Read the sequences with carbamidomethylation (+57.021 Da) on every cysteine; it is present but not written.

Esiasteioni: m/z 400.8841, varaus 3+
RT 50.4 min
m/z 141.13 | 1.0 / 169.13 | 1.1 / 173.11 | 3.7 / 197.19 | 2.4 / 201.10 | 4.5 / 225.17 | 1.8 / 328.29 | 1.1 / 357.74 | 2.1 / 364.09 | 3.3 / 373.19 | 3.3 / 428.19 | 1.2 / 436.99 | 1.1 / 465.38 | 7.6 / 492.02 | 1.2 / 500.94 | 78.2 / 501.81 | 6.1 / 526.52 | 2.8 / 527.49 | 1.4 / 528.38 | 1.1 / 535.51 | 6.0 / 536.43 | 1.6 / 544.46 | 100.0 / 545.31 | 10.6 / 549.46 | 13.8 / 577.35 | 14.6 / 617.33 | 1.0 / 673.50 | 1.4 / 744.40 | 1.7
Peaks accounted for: [(526.52, "y4"), (373.19, "y6^2"), (465.38, "y8^2"), (500.94, "y9^2"), (544.46, "y10^2"), (201.10, "b2"), (535.51, "y10-H2O^2"), (173.11, "a2")]
Rank 1: ISAGQAFELHK
Posterior probability: 99%
Modifications: none | Chemical formula: C54H85N15O16 | Monoisotopic mass: 1199.6299 Da | Mass error: +0.5 ppm | Share of listed intensity explained: 75% | Taxon: Mesomycoplasma hyopneumoniae | Neutral mass: 1199.630 Da

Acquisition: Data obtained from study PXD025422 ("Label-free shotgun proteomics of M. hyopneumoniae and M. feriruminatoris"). The study covers Mesomycoplasma hyopneumoniae 232 and Mycoplasma feriruminatoris. Protein cleavage by trypsin. Measured on LTQ Orbitrap Velos (CID). Fragments were measured at unit resolution, so match them within 0.5 m/z.